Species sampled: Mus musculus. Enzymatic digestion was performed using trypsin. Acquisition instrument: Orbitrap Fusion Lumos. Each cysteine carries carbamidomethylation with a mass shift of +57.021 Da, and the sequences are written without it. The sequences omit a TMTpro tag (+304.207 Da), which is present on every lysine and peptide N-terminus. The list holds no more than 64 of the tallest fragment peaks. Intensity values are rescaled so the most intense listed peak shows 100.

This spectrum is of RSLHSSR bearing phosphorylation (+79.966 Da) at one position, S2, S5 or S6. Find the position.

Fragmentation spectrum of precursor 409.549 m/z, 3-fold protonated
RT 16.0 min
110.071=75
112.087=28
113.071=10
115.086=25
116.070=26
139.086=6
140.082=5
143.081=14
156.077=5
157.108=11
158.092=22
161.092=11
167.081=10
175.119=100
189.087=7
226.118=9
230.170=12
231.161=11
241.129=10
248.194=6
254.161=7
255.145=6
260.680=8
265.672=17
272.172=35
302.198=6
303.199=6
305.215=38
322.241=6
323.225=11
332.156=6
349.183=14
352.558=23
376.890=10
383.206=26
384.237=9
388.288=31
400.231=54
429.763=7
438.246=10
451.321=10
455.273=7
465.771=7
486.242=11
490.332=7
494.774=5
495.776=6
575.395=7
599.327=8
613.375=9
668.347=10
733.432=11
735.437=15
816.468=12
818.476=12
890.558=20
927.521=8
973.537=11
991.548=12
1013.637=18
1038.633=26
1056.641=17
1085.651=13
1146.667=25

The modified residue is S2: RS(+79.97)LHSSR. The site that agrees with y3 at 349.183, y4 at 486.242 and y5 at 599.327 is S2 and not S5. S2 accounts for y3 at 349.183, y4 at 486.242 and y5 at 599.327, which S6 cannot do.

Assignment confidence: near certain
Explained peaks:
m/z 110.071: Imm-H
m/z 112.087: Imm-R-NH3
m/z 157.108: y1-H2O
m/z 158.092: y1-NH3
m/z 175.119: y1
m/z 231.161: b1^2
m/z 265.672: b2-H3PO4^2
m/z 305.215: intact tag
m/z 332.156: y3-NH3
m/z 349.183: y3
m/z 376.890: p-H3PO4^3
m/z 486.242: y4
m/z 599.327: y5
m/z 668.347: y6-H3PO4